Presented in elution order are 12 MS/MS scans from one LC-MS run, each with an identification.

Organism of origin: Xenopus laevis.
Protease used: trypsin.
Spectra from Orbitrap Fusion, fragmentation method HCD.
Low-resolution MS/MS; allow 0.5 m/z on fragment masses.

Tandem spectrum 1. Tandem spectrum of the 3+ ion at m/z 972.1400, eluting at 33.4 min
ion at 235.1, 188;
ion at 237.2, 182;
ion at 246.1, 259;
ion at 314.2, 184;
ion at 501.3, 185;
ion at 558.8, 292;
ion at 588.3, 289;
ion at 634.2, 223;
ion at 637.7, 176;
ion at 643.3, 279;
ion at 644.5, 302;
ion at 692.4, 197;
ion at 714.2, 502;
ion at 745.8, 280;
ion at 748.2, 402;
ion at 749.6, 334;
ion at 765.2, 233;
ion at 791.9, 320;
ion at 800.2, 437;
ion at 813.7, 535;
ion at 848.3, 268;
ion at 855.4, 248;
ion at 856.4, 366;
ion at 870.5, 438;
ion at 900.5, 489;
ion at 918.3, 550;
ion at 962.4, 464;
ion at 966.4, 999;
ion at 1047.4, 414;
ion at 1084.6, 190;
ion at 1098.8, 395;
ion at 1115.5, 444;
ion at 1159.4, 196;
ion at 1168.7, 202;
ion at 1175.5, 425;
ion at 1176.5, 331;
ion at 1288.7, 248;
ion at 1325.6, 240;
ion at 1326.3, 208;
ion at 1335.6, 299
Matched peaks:
237.2,a2
246.1,y2
588.3,y10^2
714.2,b12^2
748.2,y6
749.6,b13^2
813.7,b14^2
870.5,b15^2
900.5,y16^2
918.3,y8
966.4,parent-H2O^3
1047.4,y9
1115.5,b9
1175.5,y10
1176.5,y10 M+1
1288.7,y11
1325.6,y23^2
1335.6,b23^2
Interpretation: TYEEGLRHEPTNAQLKEGLQNMEAR
Confidence: 90%
Other candidates: n/a
Intensity explained: 56%

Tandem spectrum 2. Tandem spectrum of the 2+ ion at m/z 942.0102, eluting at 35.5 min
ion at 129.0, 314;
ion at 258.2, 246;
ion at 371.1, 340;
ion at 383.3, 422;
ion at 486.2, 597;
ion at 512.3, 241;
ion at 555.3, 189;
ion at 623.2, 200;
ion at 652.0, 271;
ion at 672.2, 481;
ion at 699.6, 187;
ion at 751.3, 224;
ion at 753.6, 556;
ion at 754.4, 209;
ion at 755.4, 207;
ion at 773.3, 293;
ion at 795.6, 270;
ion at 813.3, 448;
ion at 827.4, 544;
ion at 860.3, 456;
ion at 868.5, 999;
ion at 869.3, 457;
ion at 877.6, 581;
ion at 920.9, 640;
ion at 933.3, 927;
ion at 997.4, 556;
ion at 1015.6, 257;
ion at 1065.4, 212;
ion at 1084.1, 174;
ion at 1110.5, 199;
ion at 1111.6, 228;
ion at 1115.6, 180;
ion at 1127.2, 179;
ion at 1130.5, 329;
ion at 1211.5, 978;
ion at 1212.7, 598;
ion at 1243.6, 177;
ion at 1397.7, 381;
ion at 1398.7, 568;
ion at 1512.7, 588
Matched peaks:
129.0,y1-H2O
258.2,b2
371.1,b3
383.3,y3
486.2,b4
512.3,y4
555.3,b5-H2O
623.2,y5-NH3
672.2,b6
699.6,y12^2
751.3,b13^2
753.6,y6
754.4,y6 M+1
773.3,b7
813.3,y14^2
868.5,y7
869.3,y7 M+1
933.3,parent-H2O^2
997.4,y8
1015.6,b9
1110.5,y9
1130.5,b10
1211.5,y10
1212.7,y10 M+1
1243.6,b11
1397.7,y12
1512.7,y13
Interpretation: KELDSVTLEDIKEHVK
Confidence: 99%
Other candidates: n/a
Intensity explained: 72%

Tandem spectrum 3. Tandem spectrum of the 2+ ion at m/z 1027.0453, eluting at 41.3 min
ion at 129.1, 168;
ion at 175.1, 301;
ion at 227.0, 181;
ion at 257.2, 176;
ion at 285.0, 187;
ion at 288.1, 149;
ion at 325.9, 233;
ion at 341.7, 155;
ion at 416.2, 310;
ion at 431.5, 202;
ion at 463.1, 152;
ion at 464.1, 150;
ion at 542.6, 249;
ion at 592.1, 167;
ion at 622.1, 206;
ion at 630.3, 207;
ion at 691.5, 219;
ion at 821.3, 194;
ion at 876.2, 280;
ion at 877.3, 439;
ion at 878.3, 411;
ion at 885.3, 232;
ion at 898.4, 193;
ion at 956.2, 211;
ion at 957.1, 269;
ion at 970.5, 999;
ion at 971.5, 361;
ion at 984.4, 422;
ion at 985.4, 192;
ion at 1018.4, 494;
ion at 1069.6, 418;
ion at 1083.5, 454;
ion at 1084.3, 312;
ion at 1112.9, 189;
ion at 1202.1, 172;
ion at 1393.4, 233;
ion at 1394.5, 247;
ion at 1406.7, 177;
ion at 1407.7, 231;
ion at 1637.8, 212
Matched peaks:
129.1,b2
175.1,y1
257.2,a4
285.0,b4
416.2,y3
630.3,y5
876.2,y16-H2O^2 or b18^2
885.3,b10
970.5,y8
971.5,y8 M+1
984.4,b11
985.4,b11 M+1
1018.4,parent-H2O^2
1069.6,y9
1083.5,b12
1084.3,b12 M+1
1406.7,y12
1637.8,b17
Interpretation: AGGVASGFTHVVPNEVDIKR
Confidence: 99%
Other candidates: n/a
Intensity explained: 55% | Source protein: Gelsolin (gsn.S, A0A8J0TN99)

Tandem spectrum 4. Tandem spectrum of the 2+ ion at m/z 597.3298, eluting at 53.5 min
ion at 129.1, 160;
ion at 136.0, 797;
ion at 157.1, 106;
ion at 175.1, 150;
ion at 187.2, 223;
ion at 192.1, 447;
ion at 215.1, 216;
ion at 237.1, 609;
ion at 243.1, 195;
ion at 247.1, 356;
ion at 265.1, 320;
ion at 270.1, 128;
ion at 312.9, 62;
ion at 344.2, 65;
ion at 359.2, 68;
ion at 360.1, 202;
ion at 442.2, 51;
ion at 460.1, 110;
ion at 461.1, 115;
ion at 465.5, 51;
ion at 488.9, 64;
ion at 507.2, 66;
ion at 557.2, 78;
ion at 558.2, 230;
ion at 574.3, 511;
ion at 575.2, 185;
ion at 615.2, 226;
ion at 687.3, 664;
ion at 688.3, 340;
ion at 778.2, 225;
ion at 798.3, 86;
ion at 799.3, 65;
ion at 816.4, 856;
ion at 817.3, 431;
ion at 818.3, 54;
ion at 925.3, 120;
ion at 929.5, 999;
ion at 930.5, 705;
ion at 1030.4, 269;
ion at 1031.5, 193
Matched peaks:
157.1,y1-H2O
175.1,y1
237.1,a2
247.1,b2-H2O
265.1,b2
344.2,y6^2
359.2,y3
360.1,b3-H2O
442.2,y4-H2O
460.1,y4
465.5,y8^2
507.2,b4
557.2,y5-NH3
574.3,y5
575.2,y5 M+1
687.3,y6
688.3,y6 M+1
798.3,y7-H2O
816.4,y7
817.3,y7 M+1
929.5,y8
930.5,y8 M+1
1030.4,y9
1031.5,y9 M+1
Interpretation: YTLEINTLAR
Confidence: 99%
Other candidates: n/a
Intensity explained: 69%

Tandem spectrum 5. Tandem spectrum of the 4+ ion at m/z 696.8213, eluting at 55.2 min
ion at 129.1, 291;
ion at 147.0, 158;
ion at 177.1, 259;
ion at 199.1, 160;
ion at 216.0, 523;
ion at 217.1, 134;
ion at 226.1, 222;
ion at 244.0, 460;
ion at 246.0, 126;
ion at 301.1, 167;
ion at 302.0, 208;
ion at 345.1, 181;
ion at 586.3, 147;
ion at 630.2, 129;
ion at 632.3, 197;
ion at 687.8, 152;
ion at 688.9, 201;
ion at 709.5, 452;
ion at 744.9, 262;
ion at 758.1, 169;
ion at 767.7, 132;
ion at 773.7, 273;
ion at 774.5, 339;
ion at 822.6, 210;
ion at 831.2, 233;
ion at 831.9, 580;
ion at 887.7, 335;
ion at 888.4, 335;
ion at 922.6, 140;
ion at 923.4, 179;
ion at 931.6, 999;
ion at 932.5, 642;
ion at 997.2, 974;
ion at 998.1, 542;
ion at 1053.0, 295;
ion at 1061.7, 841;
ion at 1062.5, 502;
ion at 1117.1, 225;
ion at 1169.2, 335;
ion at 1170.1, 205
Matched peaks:
129.1,y1-H2O
147.0,y1
216.0,a2
226.1,b2-H2O
244.0,b2
301.1,b3
632.3,y5
709.5,y11^2
773.7,y12^2 or y19-H2O^3
831.9,y13^2
887.7,y14^2
922.6,y15-H2O^2
923.4,b8
931.6,y15^2
997.2,y16^2
1061.7,y17^2
1169.2,y19^2
Interpretation: NEGFSQEMSLDEWRSLQDQNRSK
Confidence: 99%
Other candidates: n/a
Intensity explained: 55%

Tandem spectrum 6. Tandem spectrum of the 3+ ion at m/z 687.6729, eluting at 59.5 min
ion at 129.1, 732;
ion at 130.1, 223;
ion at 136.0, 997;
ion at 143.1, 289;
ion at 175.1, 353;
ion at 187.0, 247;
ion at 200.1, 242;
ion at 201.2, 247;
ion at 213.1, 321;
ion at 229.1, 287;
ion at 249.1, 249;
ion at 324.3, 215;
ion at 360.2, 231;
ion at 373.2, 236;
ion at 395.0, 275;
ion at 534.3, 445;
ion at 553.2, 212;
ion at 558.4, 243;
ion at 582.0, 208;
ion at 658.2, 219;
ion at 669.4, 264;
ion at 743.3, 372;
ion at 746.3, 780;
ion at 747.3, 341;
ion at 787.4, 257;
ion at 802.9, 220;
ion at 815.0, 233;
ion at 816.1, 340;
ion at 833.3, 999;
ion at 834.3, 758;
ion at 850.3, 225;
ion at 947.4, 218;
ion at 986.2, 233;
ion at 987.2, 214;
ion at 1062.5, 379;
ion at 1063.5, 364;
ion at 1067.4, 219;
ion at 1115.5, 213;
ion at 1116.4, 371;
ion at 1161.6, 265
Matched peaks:
175.1,y1
187.0,y3^2
373.2,y3
534.3,b5-H2O
558.4,b10^2
658.2,b12^2
746.3,y7
747.3,y7 M+1
787.4,b15^2
802.9,y15-H2O^2
833.3,y8
1115.5,b10
Interpretation: MLGHLFSAEEISGNSDVVR
Confidence: 90%
Other candidates: n/a
Intensity explained: 33%

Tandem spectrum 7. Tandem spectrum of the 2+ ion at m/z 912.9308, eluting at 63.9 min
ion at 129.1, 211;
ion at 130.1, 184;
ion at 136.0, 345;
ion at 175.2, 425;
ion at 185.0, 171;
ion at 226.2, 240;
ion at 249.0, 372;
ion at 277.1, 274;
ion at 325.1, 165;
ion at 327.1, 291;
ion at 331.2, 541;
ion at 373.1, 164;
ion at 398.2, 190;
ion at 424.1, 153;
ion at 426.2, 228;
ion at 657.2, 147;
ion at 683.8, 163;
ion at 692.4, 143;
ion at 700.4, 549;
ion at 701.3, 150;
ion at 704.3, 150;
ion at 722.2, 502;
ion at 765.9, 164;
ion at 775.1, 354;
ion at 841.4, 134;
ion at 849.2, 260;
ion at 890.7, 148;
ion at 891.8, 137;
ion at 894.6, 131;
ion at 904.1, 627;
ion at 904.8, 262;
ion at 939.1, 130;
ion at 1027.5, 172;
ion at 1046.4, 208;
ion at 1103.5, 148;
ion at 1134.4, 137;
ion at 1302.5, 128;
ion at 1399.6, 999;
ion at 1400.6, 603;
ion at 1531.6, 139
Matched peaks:
175.2,y1
249.0,a2
277.1,b2
331.2,y2
424.1,b3
692.4,y11-H2O^2
704.3,y5-H2O
722.2,y5
765.9,y12-H2O^2
775.1,y12^2
904.1,parent-H2O^2
904.8,parent-NH3^2
1046.4,y8-H2O
1103.5,b9
1134.4,y9-NH3
1531.6,y12-NH3
Interpretation: YLFSYSNIDFEDRR
Confidence: 90%
Other candidates: n/a
Intensity explained: 43%

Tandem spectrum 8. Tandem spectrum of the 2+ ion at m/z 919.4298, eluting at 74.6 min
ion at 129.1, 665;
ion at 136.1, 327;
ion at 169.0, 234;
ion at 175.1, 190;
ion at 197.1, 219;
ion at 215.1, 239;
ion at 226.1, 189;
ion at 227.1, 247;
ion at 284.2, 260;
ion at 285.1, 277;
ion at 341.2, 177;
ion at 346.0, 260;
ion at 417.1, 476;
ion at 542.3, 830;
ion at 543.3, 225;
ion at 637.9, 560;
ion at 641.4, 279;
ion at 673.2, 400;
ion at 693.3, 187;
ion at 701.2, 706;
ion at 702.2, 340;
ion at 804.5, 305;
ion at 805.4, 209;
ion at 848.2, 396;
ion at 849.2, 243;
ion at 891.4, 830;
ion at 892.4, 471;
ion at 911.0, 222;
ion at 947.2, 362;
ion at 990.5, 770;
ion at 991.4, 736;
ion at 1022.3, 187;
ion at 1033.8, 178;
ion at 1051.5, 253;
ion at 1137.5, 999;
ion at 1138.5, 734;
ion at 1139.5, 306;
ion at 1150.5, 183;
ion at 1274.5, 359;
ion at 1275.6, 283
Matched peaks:
136.1,immonium Y
175.1,y1
215.1,y2-NH3
346.0,b3
417.1,b4
542.3,y5
543.3,y5 M+1
637.9,y11^2
641.4,y6
673.2,a6
701.2,b6
702.2,b6 M+1
804.5,y14^2
848.2,b7
849.2,b7 M+1
891.4,y8
892.4,y8 M+1
947.2,b8
990.5,y9
1137.5,y10
1138.5,y10 M+1
1274.5,y11
1275.6,y11 M+1
Interpretation: DDDAFHFVSYVPVNGR
Confidence: 99%
Other candidates: n/a
Intensity explained: 69%

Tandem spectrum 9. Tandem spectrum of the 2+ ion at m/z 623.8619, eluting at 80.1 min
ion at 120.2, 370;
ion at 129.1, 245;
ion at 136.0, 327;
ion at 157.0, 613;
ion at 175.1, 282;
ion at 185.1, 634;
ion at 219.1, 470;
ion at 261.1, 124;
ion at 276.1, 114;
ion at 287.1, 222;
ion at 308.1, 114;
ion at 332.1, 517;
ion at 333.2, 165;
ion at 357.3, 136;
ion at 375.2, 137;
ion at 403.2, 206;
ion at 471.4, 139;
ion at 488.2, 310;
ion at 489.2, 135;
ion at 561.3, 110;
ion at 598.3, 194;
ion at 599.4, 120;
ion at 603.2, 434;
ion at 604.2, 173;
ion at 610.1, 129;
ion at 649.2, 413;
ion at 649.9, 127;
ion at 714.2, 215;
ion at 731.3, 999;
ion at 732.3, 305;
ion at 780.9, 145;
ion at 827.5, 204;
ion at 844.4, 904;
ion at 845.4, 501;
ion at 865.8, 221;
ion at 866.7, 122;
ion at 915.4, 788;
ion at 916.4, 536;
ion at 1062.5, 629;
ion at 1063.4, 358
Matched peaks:
120.2,immonium F
157.0,a2 or y1-H2O
175.1,y1
185.1,b2
276.1,y2
332.1,b3
357.3,y6-H2O^2
375.2,y3
403.2,b4
488.2,y4
489.2,y4 M+1
603.2,y5
604.2,y5 M+1
714.2,y6-NH3
731.3,y6
732.3,y6 M+1
844.4,y7
845.4,y7 M+1
915.4,y8
916.4,y8 M+1
1062.5,y9
1063.4,y9 M+1
Interpretation: ALFALQDIVTR
Confidence: 99%
Other candidates: n/a
Intensity explained: 72%

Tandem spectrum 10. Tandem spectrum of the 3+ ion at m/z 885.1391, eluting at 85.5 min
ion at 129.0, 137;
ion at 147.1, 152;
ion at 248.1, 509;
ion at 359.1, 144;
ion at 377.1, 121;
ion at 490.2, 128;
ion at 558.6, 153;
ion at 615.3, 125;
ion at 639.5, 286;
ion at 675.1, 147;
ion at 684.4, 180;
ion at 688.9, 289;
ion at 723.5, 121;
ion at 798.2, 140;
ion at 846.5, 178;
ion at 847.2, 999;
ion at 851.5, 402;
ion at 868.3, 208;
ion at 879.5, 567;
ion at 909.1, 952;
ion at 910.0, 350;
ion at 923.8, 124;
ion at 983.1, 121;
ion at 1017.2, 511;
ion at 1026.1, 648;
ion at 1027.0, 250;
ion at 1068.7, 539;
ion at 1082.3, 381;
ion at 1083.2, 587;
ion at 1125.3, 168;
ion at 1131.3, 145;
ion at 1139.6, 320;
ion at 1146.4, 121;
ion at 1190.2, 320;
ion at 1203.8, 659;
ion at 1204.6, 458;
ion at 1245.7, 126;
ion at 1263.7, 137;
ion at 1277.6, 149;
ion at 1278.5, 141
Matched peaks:
129.0,y1-H2O
147.1,y1
248.1,y2
359.1,y3-H2O
377.1,y3
490.2,y4
639.5,y11^2
684.4,b19^3
688.9,b13^2
847.2,y23^3
851.5,b16^2
879.5,parent-H2O^3
909.1,b17^2
1017.2,b19-H2O^2
1026.1,b19^2
1082.3,b20^2
1139.6,b21^2
1203.8,b22^2
1263.7,b12
1277.6,y11
1278.5,y11 M+1
Interpretation: DLPRIEGRPGATLPPMDFSILETK
Confidence: 90%
Other candidates: n/a
Intensity explained: 64% | Source protein: Pyruvate carboxylase (LOC108715122, A0A1L8GCZ4)

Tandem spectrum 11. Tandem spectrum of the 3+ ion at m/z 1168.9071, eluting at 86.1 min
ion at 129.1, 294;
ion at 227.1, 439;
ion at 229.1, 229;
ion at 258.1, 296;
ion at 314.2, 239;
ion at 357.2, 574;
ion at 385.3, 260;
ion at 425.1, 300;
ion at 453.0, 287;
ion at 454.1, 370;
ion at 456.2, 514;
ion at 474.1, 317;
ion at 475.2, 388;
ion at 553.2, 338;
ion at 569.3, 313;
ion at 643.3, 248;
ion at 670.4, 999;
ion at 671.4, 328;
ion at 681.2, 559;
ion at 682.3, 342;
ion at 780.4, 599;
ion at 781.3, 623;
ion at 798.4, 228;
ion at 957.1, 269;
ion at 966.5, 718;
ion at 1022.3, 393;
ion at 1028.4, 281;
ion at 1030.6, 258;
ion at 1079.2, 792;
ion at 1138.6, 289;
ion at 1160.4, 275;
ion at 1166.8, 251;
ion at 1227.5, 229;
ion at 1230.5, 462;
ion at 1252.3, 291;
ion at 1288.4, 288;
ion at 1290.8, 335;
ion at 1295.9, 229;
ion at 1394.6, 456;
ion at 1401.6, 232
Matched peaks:
129.1,y1-H2O or y2-H2O^2
229.1,b2
258.1,y2-NH3
357.2,b3
456.2,b4
474.1,y4
569.3,b5
670.4,y6
671.4,y6 M+1
780.4,y7-H2O
798.4,y7
957.1,y17-H2O^2
1028.4,y9
1030.6,y18^2
1079.2,y19^2
1288.4,y11
1401.6,y12
Interpretation: VEQVLPVEQVQVPEPESSELEMDDQPVAQQK
Confidence: 90%
Other candidates: n/a
Intensity explained: 45% | Source protein: Uncharacterized protein LOC735156 isoform X1 (dlgap5.L, A0A8J1LF02)

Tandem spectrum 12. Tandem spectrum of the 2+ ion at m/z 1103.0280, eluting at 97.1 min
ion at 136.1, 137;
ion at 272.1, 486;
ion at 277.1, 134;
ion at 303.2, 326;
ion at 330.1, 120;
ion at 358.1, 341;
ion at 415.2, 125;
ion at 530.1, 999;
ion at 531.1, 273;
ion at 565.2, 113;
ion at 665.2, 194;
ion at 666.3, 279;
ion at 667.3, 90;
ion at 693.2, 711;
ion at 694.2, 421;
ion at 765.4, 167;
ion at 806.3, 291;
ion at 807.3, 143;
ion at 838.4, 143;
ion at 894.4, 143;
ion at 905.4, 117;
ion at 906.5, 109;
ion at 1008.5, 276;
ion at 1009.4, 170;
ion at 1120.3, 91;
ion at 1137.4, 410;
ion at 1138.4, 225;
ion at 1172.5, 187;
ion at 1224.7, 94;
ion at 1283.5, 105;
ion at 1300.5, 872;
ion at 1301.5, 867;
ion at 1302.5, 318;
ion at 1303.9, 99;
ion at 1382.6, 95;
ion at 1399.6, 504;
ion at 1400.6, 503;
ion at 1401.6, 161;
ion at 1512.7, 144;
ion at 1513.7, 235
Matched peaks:
136.1,immonium Y
303.2,y2
330.1,a3
358.1,b3
415.2,b4
530.1,b5
531.1,b5 M+1
565.2,y4
665.2,a6
666.3,y5
667.3,y5 M+1
693.2,b6
694.2,b6 M+1
765.4,y6
806.3,b7
807.3,b7 M+1
838.4,y13^2
894.4,y7
905.4,b8
1008.5,y8
1009.4,y8 M+1
1137.4,y9
1138.4,y9 M+1
1283.5,y10-NH3 or a11
1300.5,y10
1301.5,y10 M+1
1382.6,y11-NH3
1399.6,y11
1400.6,y11 M+1
1512.7,y12
Interpretation: (pyro)-QFVGDYLVYENEVTFDRK
Confidence: 99%
Other candidates: n/a
Intensity explained: 83%